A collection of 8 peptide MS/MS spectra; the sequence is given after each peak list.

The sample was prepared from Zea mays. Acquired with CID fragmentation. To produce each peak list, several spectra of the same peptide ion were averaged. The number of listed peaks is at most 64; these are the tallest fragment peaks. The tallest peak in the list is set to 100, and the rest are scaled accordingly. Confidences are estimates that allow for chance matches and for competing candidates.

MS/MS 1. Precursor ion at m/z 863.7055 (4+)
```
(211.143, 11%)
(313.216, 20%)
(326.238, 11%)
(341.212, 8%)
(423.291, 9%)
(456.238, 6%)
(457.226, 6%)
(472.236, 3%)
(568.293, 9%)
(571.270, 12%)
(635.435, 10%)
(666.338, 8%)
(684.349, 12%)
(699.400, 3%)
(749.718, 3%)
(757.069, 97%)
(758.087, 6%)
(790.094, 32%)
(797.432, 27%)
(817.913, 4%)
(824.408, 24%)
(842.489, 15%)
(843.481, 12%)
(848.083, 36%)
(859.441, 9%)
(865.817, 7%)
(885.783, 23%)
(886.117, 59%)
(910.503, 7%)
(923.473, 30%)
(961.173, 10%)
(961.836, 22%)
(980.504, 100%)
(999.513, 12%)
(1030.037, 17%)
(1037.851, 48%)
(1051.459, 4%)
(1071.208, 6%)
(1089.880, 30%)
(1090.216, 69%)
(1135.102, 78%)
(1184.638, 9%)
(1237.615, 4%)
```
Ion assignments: a(4) (313.216); internal VLL (326.238); b(4) (341.212); b(5) (456.238); internal DDLL (457.226); b(6) (571.270); b(7)-18 (666.338); b(7) (684.349); b(8) (797.432); y(21)(3+) (824.408); y(22)(3+) (848.083); p-17(4+) (859.441); y(23)(3+) (885.783); y(23)(3+) isotope (886.117); b(9) (910.503); y(24)(3+) (923.473); b(27)(3+) (961.173); y(26)(3+) (999.513); y(27)(3+) (1037.851); y(8) (1051.459); y(29)(3+) (1089.880); y(29)(3+) isotope (1090.216)
Assignment: ALGVDDLLLAPEARPDVLLITQSLDDHC[Carbamidomethyl]HVR
Match confidence: 90%
Order not fixed by the main ion series: A1-L2, G3-V4, P11-S23, L24-H27, C28-R31

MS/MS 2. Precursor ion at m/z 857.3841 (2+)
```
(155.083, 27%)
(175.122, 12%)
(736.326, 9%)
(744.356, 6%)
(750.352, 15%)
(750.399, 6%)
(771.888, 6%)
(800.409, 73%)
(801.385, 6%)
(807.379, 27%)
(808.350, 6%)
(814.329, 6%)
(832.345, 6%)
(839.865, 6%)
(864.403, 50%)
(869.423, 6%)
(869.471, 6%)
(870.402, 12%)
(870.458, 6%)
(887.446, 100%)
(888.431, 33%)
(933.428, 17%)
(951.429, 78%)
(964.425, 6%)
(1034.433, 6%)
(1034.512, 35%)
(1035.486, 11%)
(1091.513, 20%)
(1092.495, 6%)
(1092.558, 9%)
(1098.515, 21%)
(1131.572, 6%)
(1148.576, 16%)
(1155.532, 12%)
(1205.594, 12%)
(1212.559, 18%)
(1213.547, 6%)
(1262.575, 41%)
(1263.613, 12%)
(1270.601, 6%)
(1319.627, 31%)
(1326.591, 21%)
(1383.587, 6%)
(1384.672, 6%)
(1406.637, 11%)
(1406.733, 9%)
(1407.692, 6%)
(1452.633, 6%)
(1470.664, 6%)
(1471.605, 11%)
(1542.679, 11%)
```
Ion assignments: b(2)-18 (155.083); y(1) (175.122); y(7) (750.352); y(9)-64 (800.409); y(8) (807.379); b(11)-18 (832.345); y(9) (864.403); y(10)-64 (887.446); y(10)-18 (933.428); y(10) (951.429); b(13) (964.425); y(11)-64 (1034.512); y(11) (1098.515); y(12) (1155.532); y(13) (1212.559); y(13) isotope (1213.547); y(16)-64 (1319.627); y(15) (1326.591); y(16) (1383.587); y(17)-64 (1406.637); y(17)-18 (1452.633); y(17) (1470.664)
Assignment: ATASGGGGGFSGGGGSNM[Oxidation]LR
Match confidence: 99%
Order not fixed by the main ion series: A1-A3, G14-L19

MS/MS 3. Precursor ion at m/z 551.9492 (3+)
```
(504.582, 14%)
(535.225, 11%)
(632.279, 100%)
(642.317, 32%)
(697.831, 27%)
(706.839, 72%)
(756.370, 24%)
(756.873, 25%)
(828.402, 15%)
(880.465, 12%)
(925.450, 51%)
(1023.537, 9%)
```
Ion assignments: y(14)(3+) (504.582); y(5) (535.225); y(6) (632.279); y(12)(2+) (642.317); y(13)-18(2+) (697.831); y(13)(2+) (706.839); y(14)(2+) (756.370); y(14)(2+) isotope (756.873); y(8) (828.402); y(9) (925.450)
Assignment: AAVEETKPPVPSGDEK
Match confidence: 90%
Order not fixed by the main ion series: E5-K7, P9-V10, S12-K16

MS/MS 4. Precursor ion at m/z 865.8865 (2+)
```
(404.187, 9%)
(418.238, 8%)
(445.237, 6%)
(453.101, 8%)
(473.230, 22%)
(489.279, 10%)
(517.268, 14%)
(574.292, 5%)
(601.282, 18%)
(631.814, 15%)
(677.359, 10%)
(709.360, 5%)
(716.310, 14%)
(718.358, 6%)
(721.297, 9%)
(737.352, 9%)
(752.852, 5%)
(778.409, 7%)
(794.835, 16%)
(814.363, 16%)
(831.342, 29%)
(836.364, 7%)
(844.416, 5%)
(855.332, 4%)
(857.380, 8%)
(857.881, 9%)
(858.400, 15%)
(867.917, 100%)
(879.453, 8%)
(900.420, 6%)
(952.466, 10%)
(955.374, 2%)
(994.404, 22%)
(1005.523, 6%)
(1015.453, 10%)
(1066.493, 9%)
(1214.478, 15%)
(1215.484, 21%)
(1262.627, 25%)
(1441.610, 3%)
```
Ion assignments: b(5) (404.187); a(6) (489.279); b(6) (517.268); b(7) (574.292); a(8) (709.360); y(8) (716.310); y(15)(2+) (721.297); b(8) (737.352); y(16)(2+) (794.835); y(9) (831.342); p-17(2+) (857.380); p-17(2+) isotope (857.881); b(9) (900.420); y(10) (994.404); b(10) (1015.453); y(12) (1214.478); y(12) isotope (1215.484); y(15) (1441.610)
Assignment: AAFGGIGYYDGPDGGGEK
Match confidence: 90%
Order not fixed by the main ion series: G11-K18

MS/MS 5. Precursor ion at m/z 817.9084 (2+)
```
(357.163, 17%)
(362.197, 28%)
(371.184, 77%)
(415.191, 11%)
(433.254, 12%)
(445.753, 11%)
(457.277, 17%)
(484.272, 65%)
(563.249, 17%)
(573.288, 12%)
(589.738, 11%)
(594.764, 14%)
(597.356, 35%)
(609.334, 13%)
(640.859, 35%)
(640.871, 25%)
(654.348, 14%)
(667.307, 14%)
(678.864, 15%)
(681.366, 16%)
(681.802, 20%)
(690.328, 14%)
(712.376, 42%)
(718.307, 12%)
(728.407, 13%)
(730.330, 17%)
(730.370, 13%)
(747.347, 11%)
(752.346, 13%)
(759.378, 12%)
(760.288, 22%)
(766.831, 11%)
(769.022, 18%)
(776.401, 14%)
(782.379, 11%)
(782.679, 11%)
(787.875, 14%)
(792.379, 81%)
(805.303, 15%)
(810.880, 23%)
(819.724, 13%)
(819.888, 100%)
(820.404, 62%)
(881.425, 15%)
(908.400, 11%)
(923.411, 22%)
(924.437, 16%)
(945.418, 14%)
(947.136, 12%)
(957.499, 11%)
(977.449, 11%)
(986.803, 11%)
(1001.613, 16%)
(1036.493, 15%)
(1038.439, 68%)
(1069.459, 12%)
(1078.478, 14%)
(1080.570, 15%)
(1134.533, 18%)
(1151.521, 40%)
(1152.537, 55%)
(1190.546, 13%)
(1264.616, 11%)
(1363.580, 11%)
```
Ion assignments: y(4) (362.197); b(4) (371.184); b(5) (484.272); b(6) (597.356); b(7) (712.376); y(15)(2+) (782.379); y(8) (792.379); y(9) (923.411); y(10) (1038.439); y(11) (1151.521); y(11) isotope (1152.537); y(12) (1264.616)
Assignment: AIDALIDMPFGEGASK
Match confidence: 90%
Order not fixed by the main ion series: I2-A4, P9-E12, G13-K16

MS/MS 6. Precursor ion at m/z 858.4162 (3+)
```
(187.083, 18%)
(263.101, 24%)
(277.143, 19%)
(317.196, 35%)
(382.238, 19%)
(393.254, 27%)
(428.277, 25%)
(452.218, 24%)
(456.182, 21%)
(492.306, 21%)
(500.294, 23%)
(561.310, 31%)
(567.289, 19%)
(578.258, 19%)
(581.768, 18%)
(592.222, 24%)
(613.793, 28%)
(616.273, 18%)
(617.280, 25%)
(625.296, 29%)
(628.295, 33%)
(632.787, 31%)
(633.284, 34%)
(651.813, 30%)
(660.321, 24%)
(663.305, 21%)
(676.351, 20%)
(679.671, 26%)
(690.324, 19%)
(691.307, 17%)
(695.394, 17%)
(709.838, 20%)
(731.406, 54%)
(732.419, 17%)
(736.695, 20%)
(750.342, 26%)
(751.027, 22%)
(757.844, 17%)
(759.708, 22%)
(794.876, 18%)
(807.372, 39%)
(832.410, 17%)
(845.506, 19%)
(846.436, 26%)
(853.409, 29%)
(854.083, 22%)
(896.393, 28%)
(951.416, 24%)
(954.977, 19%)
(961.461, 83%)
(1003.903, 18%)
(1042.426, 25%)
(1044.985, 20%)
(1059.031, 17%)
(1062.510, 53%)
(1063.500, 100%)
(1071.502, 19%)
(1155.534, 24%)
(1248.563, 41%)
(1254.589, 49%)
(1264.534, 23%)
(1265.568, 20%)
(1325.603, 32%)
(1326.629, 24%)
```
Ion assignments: y(3) (317.196); y(5) (561.310); b(10)(2+) (578.258); y(11)-17(2+) (616.273); y(12)-17(2+) (651.813); y(12)(2+) (660.321); b(12)(2+) (663.305); y(13)(2+) (709.838); y(7) (731.406); y(7) isotope (732.419); y(8) (846.436); y(9) (961.461); b(9) (1042.426); y(10) (1062.510); b(19)(2+) (1063.500); b(10) (1155.534); y(11) (1248.563); b(11) (1254.589); b(12) (1325.603); b(12) isotope (1326.629)
Assignment: DSFPHDTLEIVAWTDDGLIMAAR
Match confidence: 99%
Order not fixed by the main ion series: D1-E9, G17-L18, A21-R23

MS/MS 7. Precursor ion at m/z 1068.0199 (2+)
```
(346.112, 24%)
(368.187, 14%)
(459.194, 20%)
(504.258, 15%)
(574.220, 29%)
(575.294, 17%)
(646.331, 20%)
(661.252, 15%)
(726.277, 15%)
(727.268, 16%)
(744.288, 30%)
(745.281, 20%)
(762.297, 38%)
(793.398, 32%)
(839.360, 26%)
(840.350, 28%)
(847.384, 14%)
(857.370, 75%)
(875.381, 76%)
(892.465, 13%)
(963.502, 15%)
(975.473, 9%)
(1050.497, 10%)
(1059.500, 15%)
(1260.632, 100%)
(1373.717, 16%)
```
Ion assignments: b(3) (346.112); b(4) (459.194); y(4) (504.258); b(5) (574.220); y(5) (575.294); y(6) (646.331); b(6) (661.252); b(7)-18 (744.288); b(7)-18 isotope (745.281); b(7) (762.297); y(7) (793.398); a(8) (847.384); b(8)-18 (857.370); b(8) (875.381); y(8) (892.465); y(9) (963.502); y(18)(2+) (975.473); p-17(2+) (1059.500); y(12) (1260.632); y(13) (1373.717)
Assignment: ANC[Carbamidomethyl]IDSTLPAEAVFAAEVEK
Match confidence: 99%
Order not fixed by the main ion series: A1-N2, P9-E11, E17-K20

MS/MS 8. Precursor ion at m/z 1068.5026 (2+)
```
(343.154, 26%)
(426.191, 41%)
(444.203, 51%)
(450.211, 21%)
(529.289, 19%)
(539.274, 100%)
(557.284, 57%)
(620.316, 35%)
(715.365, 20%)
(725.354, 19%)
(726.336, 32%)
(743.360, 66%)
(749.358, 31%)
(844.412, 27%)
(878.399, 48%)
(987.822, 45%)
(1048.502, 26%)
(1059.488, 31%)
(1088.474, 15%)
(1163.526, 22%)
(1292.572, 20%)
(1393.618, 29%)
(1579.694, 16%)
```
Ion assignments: b(3) (343.154); b(4)-18 (426.191); b(4) (444.203); y(4) (450.211); a(5) (529.289); b(5)-18 (539.274); b(5) (557.284); y(6) (620.316); a(6) (715.365); b(6)-18 (725.354); b(6)-17 (726.336); b(6) (743.360); y(7) (749.358); b(7) (844.412); y(8) (878.399); y(10) (1048.502); p-18(2+) (1059.488); b(9) (1088.474); y(11) (1163.526); y(12) (1292.572); y(13) (1393.618); y(14) (1579.694)
Assignment: DNLTLWTEDGIEEGLESSK
Match confidence: 99%
Order not fixed by the main ion series: D1-L3, G10-I11, G14-L15, E16-K19